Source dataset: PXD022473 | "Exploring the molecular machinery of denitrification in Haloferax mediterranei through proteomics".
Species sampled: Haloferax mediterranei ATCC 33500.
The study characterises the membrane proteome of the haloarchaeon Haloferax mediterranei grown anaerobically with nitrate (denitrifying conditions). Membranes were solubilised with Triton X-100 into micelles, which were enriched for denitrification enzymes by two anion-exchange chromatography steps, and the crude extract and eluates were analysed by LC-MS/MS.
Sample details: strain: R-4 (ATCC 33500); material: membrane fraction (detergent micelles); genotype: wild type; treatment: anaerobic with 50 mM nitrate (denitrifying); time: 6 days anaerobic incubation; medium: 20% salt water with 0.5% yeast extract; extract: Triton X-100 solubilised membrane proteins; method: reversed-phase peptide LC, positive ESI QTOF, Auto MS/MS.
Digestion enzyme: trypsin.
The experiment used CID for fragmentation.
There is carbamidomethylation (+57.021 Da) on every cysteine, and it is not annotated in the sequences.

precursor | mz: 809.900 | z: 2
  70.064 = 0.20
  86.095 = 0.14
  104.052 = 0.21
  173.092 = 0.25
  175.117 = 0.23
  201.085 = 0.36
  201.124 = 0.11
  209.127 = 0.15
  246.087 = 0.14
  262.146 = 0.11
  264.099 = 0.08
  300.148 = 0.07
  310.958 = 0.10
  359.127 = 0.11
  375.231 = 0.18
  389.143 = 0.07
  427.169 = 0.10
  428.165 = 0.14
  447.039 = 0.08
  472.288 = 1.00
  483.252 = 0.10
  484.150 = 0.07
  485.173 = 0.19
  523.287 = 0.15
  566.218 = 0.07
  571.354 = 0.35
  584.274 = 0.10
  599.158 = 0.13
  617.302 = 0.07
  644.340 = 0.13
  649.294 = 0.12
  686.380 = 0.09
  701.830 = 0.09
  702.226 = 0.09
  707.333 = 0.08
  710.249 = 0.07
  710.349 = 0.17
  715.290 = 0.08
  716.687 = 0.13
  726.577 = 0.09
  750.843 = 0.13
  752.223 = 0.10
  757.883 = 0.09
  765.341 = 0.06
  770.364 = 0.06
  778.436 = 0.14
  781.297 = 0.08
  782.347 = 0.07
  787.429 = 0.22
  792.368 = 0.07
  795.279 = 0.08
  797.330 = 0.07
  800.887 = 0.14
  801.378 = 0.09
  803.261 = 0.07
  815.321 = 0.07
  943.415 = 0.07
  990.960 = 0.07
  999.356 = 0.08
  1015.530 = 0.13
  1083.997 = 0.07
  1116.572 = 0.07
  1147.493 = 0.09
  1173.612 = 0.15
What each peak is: y1+ +R = 175.117, y3+ +TV = 375.231, y4+ +P = 472.288, y5+ +V = 571.354, y6+ +D = 686.380, y7+ +T = 787.429, y9+ +DL = 1015.530, y10+ +T = 1116.572, y11+ +G = 1173.612, y12++ +N = 644.340, b2+ +EA = 201.085, b11+ = 1147.493, b4-H2O+ = 428.165, b5-H2O+ = 485.173, b7-NH3+ = 702.226, b8-NH3+ = 815.321, a2+ = 173.092, precursor-H2O++ = 800.887, precursor-NH3++ = 801.378, int(TV) = 201.124, imm P = 70.064, imm L/I = 86.095, imm M = 104.052
Sequences that fit:
  EAMNGTDLTDVPTVR (probable, 90%)
Modifications: none
Explained intensity: 55%
Backbone bonds with an ion: 11 of 14
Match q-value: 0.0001
Protein: Tat pathway signal protein (HFX_1249, I3R402)
Residues: 377-391
Species: Haloferax mediterranei